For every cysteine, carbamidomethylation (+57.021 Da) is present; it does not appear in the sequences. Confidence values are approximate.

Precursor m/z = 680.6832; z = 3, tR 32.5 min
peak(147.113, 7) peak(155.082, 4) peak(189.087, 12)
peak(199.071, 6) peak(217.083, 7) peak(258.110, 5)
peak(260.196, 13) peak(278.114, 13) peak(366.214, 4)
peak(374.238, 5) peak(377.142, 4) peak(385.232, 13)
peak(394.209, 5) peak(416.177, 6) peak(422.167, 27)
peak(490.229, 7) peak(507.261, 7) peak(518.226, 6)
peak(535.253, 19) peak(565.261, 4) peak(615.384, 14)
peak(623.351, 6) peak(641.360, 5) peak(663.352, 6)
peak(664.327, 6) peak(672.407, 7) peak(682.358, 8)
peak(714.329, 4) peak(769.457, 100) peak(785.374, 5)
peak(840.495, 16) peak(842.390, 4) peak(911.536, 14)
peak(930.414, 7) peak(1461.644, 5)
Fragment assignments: 147.113 [y1], 615.384 [y6], 672.407 [y7], 769.457 [y8], 385.232 [y8^2], 840.495 [y9], 911.536 [y10], 217.083 [b2], 416.177 [b4], 930.414 [b8], 565.261 [b10^2], 199.071 [b2-H2O], 189.087 [a2], 155.082 [internal PG], 258.110 [internal QE], 394.209 [internal PGPAA]
Hits: {"DTQAEKQEQAAAPGPAATKK": "90%"}
Molecular formula: C85H142N26O32 | Theoretical neutral mass: 2039.0283 Da | From protein: Cell cycle exit and neuronal differentiation protein 1 (Cend1, Q9JKC6) | Order taken from the database: D1-T2, Q3-A4, E5-E8, Q9-A10, P15-K19

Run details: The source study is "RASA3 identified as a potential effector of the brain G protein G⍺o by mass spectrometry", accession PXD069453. Organism of origin: Mus musculus. Sample details: material: whole brain lysate immunoprecipitate; treatment: anti-Gαo IP, GTPγS; dose: 100 µM nucleotide; extract: gel plug in-gel tryptic digest. Peptides were generated by digestion with trypsin. Instrument | Q Exactive Plus.